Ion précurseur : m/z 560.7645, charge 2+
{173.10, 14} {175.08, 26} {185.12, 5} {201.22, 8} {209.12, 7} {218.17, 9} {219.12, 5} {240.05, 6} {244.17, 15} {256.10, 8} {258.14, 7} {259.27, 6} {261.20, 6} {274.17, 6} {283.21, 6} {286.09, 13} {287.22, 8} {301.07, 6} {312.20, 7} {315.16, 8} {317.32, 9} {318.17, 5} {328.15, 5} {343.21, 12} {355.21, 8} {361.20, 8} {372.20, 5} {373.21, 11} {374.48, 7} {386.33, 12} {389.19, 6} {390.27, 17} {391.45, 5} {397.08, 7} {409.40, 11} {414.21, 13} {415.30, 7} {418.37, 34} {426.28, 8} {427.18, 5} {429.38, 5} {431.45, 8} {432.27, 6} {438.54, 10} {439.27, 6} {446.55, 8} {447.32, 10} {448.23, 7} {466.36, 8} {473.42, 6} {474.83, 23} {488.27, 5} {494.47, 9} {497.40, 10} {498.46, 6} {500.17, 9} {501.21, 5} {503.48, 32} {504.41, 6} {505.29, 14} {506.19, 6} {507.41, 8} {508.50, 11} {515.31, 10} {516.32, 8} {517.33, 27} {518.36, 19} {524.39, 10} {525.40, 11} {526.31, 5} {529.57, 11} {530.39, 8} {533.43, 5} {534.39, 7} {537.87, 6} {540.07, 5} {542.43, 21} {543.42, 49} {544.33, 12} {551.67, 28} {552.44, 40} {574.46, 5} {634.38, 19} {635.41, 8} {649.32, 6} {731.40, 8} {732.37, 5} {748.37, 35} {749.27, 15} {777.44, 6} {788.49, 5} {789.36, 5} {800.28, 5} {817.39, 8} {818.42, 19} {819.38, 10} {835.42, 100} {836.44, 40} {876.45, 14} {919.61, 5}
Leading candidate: DGLSNEDSKR (prob. 0.99)
Modified residues: none | Chemical formula: C43H73N15O20 | Calculated monoisotopic mass: 1119.5156 Da | Error: -1.1 ppm | Bonds covered: 8 of 9
What each peak is: 173.10 [b2] | 175.08 [y1] | 258.14 [a3] | 286.09 [b3] | 355.21 [b4-H2O] | 373.21 [b4] | 390.27 [y3] | 391.45 [y3+i] | 418.37 [y7²⁺] | 474.83 [y8²⁺] | 488.27 [y4-NH3] | 503.48 [y9²⁺] | 505.29 [y4] | 506.19 [y4+i] | 551.67 [p-H2O²⁺] | 634.38 [y5] | 635.41 [y5+i] | 748.37 [y6] | 749.27 [y6+i] | 800.28 [b8-H2O] | 817.39 [y7-H2O] | 818.42 [b8 or y7-NH3] | 835.42 [y7] | 836.44 [y7+i]

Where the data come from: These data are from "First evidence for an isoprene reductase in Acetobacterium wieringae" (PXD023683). The sample: organism: enrichment culture (Acetobacterium wieringae and Comamonas sp.); material: cells; medium: H2/bicarbonate minimal medium; treatment: no isoprene; time: 10 days. enzyme=trypsin. Instrument: Orbitrap Fusion Lumos (fragmentation by HCD). MS2 resolution: low (0.5 m/z tolerance).